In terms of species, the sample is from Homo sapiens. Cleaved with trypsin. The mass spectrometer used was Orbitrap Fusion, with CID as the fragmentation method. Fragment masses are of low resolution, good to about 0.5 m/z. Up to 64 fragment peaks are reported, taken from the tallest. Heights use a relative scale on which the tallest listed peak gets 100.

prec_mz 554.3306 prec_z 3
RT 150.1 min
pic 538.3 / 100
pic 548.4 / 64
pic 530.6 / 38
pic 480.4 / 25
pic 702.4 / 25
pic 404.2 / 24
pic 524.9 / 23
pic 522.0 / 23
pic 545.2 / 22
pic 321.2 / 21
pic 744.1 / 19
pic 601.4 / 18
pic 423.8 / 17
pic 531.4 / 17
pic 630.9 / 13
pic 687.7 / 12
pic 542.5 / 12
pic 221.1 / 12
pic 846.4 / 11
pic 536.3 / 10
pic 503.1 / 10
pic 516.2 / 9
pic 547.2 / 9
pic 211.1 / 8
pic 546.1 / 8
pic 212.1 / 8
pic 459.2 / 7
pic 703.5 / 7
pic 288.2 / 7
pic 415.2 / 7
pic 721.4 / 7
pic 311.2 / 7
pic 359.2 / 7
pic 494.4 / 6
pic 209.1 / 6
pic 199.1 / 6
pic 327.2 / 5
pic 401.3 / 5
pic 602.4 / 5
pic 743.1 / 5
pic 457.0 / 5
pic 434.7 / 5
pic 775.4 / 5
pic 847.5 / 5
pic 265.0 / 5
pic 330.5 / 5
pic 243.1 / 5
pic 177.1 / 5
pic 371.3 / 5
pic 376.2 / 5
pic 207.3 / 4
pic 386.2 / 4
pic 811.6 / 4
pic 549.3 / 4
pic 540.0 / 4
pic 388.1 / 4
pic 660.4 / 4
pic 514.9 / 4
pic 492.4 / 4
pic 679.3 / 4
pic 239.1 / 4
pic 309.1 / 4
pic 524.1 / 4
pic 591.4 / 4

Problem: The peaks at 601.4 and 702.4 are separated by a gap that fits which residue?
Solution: The interval measures 101.0 and matches threonine (T), residue mass 101.0.

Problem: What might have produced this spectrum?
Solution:
- [+304.2071]-ELIDALTAEILR, firm

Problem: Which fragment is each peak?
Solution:
| m/z | ion |
|---|---|
| 288.2 | y2 |
| 401.3 | y3 |
| 423.8 | b5++ |
| 480.4 | b6++ |
| 522.0 | b7-H2O++ |
| 530.6 | y4 or b7++ |
| 547.2 | b2 |
| 548.4 | precursor-H2O+++ |
| 601.4 | y5 |
| 602.4 | y5 M+1 |
| 630.9 | b9++ |
| 660.4 | b3 |
| 687.7 | b10++ |
| 702.4 | y6 |
| 703.5 | y6 M+1 |
| 744.1 | b11++ |
| 775.4 | b4 |
| 846.4 | b5 |
| 847.5 | b5 M+1 |

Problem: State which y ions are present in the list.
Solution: y2, y3, y5 and y6.

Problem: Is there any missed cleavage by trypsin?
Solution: No site was missed.